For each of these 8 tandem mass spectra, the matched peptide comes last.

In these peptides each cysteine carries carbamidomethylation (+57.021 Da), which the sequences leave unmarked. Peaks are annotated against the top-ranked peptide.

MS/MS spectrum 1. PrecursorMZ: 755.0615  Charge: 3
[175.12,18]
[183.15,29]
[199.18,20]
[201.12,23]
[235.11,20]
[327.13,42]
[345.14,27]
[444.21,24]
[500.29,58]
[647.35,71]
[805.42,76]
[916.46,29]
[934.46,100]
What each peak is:
y1	175.12
y4	500.29
y5	647.35
y7	805.42
y8	934.46
b3	345.14
b4	444.21
y8-18	916.46
b3-18	327.13
internal-IS	201.12
internal-SF	235.11
Interpretation: ETNVPISFSQLLESAFPEVR (fairly high)
Precursor neutral mass: 2262.163 Da

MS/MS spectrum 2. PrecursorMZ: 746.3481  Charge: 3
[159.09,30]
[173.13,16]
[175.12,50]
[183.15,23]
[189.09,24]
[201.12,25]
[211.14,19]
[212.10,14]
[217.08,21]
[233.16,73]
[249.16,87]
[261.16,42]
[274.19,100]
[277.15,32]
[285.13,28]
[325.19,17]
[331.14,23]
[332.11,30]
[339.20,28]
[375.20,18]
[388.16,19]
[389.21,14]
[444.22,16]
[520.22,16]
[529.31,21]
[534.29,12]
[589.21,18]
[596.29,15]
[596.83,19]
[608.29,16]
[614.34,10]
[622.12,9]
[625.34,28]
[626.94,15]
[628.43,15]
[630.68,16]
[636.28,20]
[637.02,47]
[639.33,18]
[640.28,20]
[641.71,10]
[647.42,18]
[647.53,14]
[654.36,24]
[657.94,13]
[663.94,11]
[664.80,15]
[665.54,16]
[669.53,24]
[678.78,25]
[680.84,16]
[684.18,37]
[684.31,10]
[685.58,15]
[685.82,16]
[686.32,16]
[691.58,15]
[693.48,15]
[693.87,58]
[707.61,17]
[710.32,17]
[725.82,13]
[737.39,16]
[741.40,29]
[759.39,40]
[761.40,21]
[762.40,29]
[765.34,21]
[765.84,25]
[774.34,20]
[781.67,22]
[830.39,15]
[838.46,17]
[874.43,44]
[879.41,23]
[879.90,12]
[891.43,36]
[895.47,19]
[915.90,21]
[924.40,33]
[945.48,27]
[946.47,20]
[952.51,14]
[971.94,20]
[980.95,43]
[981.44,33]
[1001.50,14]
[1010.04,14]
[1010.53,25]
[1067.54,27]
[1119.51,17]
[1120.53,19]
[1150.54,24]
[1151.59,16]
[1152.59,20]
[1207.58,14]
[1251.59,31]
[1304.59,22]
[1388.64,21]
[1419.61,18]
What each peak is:
y1	175.12
y6	762.40
y7	891.43
y9	1150.54
y10	1251.59
y11	1388.64
y15^2+	924.40
y16^2+	980.95
b2	277.15
y11-18^2+	685.82
y11-17^2+	686.32
y15-17^2+	915.90
y16-18^2+	971.94
b11-18^2+	664.80
a2	249.16
Interpretation: LYLSNEEHTCVENCSLLR (fairly high)
Precursor neutral mass: 2236.022 Da

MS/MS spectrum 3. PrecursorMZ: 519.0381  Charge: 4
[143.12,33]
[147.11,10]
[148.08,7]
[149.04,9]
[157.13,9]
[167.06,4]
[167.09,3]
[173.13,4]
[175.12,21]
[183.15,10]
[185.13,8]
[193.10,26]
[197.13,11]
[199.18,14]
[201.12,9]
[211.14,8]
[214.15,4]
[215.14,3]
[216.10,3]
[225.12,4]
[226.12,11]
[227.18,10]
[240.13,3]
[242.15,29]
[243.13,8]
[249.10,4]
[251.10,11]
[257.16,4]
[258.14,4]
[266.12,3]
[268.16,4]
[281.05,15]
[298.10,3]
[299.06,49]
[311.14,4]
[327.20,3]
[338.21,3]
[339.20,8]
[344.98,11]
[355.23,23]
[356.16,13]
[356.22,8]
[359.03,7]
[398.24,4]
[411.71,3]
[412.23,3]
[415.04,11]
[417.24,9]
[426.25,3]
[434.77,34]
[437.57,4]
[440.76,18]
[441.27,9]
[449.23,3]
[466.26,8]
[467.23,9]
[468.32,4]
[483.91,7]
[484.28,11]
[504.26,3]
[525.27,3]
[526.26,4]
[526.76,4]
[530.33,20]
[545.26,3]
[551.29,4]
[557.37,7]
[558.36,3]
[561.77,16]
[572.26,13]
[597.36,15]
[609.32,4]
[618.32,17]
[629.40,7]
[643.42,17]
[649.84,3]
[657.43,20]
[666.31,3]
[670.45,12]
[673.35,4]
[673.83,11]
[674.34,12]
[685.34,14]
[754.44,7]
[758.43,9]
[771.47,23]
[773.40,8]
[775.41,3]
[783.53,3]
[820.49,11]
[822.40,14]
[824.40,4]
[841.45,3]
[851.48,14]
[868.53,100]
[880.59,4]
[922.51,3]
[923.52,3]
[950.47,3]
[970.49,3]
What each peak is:
y1	147.11
y3	412.23
y4	572.26
y5	685.34
y6	822.40
y6^2+	411.71
y7	950.47
y8^2+	526.26
y9^2+	561.77
y10^2+	618.32
b2	242.15
b3	355.23
b4	468.32
b5	597.36
y2-18	257.16
y2-17	258.14
y7-17^2+	467.23
y10-18^2+	609.32
y11-18^2+	673.35
y11-17^2+	673.83
b2-17	225.12
b3-17	338.21
b7-18	820.49
a2	214.15
internal-LLE	356.22
internal-QLLE	484.28
y8^2+ isotope	526.76
y11-17^2+ isotope	674.34
Interpretation: IQLLELQLATQHICHQK (high)
Precursor neutral mass: 2072.123 Da

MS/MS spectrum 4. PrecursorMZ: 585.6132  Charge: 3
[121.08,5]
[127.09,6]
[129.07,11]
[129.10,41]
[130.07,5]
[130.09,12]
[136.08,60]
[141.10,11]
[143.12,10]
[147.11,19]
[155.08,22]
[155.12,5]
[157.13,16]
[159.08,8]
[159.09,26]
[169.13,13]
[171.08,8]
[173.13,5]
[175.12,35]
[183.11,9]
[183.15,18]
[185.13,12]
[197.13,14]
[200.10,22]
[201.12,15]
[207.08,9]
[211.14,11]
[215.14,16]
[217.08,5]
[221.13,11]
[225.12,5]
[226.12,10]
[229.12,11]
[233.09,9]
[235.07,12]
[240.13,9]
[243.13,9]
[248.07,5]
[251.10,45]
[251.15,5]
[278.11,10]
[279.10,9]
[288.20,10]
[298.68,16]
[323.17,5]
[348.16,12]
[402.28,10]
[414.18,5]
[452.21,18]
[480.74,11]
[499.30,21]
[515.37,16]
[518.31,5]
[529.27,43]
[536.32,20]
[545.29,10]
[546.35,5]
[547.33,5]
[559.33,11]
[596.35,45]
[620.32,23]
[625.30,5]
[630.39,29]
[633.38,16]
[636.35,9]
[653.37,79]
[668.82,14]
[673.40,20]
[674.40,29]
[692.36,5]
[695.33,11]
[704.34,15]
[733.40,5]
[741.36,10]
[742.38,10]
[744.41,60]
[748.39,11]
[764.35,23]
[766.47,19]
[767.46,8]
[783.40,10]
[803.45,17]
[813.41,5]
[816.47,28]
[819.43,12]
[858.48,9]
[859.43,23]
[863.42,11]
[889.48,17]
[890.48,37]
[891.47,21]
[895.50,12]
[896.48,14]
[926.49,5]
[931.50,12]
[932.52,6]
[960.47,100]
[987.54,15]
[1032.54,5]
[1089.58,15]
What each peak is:
y1	147.11
y3	402.28
y4	515.37
y5	630.39
y6	816.47
y7	931.50
y8	1032.54
y9	1089.58
y9^2+	545.29
y10^2+	625.30
y11^2+	668.82
y12^2+	704.34
b2	235.07
b3	348.16
y1-18	129.10
y1-17	130.09
y12-18^2+	695.33
b2-64	171.08
a2	207.08
immonium W	159.09
Interpretation: M[+15.9949]SLASCGTDWDIVRK (high)
Precursor neutral mass: 1753.818 Da

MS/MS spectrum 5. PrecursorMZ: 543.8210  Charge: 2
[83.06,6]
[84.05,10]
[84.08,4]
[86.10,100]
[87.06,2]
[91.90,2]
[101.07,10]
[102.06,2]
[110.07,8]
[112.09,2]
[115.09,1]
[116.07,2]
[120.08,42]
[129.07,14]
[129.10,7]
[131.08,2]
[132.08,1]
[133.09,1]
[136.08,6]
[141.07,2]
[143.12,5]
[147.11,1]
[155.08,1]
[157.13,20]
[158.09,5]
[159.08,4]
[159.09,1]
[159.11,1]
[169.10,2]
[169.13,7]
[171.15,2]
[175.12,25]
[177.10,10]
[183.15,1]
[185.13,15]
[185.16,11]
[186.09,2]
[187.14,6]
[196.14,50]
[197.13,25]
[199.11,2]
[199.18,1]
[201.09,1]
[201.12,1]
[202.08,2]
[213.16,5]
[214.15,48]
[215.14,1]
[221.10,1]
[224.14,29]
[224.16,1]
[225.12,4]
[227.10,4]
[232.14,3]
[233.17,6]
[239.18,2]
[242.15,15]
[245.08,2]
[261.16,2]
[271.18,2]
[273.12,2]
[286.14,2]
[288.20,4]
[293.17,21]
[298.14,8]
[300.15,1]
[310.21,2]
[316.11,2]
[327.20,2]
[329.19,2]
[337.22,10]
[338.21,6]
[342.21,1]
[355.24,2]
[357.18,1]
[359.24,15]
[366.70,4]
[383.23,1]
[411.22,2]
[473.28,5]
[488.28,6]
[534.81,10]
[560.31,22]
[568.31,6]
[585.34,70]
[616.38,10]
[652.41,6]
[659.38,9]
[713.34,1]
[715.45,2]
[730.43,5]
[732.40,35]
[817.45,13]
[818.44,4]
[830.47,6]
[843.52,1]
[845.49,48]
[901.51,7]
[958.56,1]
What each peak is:
y1	175.12
y2	288.20
y3	359.24
y4	488.28
y5	585.34
y5^2+	293.17
y6	732.40
y6^2+	366.70
y7	845.49
b2	242.15
b3	355.24
y1-17	158.09
y2-17	271.18
y3-17	342.21
y5-17	568.31
b2-18	224.14
b2-17	225.12
b3-18	337.22
b3-17	338.21
a1	101.07
a2	214.15
p-18^2+	534.81
internal-AL-28	157.13
internal-AL	185.13
internal-PE-28	199.11
internal-EA	201.09
internal-PE	227.10
internal-IF-28	233.17
internal-IF	261.16
internal-PEA	298.14
internal-PEAL	411.22
immonium E-18	84.05
immonium L/I	86.10
immonium E	102.06
immonium R-17	112.09
immonium F	120.08
Interpretation: QIIFPEALR (high)
Precursor neutral mass: 1085.627 Da

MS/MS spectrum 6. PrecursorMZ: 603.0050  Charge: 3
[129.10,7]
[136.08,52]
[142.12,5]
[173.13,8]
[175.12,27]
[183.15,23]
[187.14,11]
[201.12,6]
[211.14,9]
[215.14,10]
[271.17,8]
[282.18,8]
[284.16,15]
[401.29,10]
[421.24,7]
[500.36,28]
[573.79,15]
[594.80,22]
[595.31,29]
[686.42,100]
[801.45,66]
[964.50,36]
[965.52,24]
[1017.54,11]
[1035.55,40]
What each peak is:
y1	175.12
y3	401.29
y4	500.36
y6	686.42
y7	801.45
y8	964.50
y9	1035.55
b2	215.14
y2-17	271.17
y9-18	1017.54
b3-18	284.16
a2	187.14
internal-SI-28	173.13
internal-PI-28	183.15
internal-SI	201.12
internal-PI	211.14
internal-PIA	282.18
immonium Y	136.08
Interpretation: LTSIFPIAYDGEVLLR (high)
Precursor neutral mass: 1805.993 Da

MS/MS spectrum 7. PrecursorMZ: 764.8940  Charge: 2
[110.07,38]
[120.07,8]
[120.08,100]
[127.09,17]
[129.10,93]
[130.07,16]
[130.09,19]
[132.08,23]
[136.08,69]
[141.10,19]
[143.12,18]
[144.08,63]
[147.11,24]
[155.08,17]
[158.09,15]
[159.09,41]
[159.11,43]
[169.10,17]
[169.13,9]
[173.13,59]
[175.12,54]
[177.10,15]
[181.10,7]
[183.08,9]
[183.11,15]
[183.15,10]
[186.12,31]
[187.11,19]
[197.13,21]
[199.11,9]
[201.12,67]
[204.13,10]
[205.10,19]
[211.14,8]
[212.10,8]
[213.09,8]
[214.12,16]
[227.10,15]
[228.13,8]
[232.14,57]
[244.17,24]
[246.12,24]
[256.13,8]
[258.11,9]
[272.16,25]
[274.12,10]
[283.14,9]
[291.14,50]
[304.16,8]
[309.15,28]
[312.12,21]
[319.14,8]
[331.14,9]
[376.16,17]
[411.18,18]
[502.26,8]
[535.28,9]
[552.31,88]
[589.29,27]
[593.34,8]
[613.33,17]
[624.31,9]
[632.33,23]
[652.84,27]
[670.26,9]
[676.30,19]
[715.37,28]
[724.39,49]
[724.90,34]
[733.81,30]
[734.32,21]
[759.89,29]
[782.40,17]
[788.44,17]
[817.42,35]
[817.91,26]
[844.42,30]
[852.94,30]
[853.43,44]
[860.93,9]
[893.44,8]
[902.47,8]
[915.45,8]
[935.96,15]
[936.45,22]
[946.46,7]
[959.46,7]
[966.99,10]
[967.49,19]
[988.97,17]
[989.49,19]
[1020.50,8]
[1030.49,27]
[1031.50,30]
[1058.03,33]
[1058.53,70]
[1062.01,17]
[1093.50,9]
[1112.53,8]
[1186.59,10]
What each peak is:
y1	147.11
y2	244.17
y5	552.31
y6	715.37
y7	844.42
y8	1030.49
y10	1186.59
b2	201.12
b3	272.16
y1-18	129.10
y1-17	130.09
y5-17	535.28
y9-17	1112.53
b2-18	183.11
b9-18	959.46
a2	173.13
internal-AGV	228.13
internal-PPN	309.15
immonium Y	136.08
immonium W	159.09
Interpretation: SLAAGVWEYPPNPK (high)
Precursor neutral mass: 1527.773 Da

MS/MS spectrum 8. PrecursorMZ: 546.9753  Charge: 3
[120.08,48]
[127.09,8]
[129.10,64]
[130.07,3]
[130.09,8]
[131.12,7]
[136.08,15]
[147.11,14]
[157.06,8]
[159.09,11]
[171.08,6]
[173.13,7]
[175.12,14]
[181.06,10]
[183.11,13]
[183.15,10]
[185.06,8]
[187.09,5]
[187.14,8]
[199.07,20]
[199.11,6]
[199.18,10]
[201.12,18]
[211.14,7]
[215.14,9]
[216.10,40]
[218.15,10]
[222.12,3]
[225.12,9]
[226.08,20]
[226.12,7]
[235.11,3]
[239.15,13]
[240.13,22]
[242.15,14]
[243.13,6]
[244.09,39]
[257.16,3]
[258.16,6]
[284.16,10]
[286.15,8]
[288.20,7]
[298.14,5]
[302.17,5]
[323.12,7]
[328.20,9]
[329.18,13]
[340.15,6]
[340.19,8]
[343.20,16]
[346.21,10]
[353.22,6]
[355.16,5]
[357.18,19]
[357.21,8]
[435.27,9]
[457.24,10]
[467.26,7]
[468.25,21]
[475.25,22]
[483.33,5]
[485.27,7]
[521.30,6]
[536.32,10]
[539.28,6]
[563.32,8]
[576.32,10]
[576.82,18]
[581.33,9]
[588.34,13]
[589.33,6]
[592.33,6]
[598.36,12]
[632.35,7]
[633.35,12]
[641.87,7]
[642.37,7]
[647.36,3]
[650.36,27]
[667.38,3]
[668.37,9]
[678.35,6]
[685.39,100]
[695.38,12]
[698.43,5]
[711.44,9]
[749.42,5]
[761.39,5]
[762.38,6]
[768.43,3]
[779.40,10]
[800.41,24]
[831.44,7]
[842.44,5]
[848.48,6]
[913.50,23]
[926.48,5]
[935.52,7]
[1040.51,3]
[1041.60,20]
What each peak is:
y1	147.11
y2	218.15
y3	346.21
y4	475.25
y5	588.34
y6	685.39
y6^2+	343.20
y7	800.41
y8	913.50
y9	1041.60
y9^2+	521.30
y11^2+	641.87
b2	244.09
b3	357.18
b11^2+	647.36
y1-18	129.10
y1-17	130.09
y2-17	201.12
y3-18	328.20
y4-18	457.24
y5-17^2+	286.15
y6-18	667.38
y10-18^2+	576.32
y10-17^2+	576.82
b2-18	226.08
b3-17	340.15
a2	216.10
a3	329.18
internal-PL-28	183.15
internal-PL	211.14
internal-EL-28	215.14
internal-EL-18	225.12
internal-LQ	242.15
internal-EL	243.13
internal-QK	257.16
internal-PLE	340.19
internal-KLD	357.21
internal-PLEQ	468.25
internal-LLQK	483.33
internal-QKLD	485.27
internal-PLEQA	539.28
y11^2+ isotope	642.37
Interpretation: NELLQKLDPLEQAK (high)
Precursor neutral mass: 1637.904 Da

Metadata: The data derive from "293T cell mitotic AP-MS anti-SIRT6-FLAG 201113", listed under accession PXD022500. The sample was obtained from Homo sapiens. Sample details: strain: HEK293T; material: cells; treatment: paclitaxel (mitotic arrest); time: mitosis; medium: DMEM with 10% fetal bovine serum; extract: anti-FLAG immunoprecipitation, in-gel digest. Enzymatic digestion was performed using trypsin. Acquired on Q Exactive HF with HCD.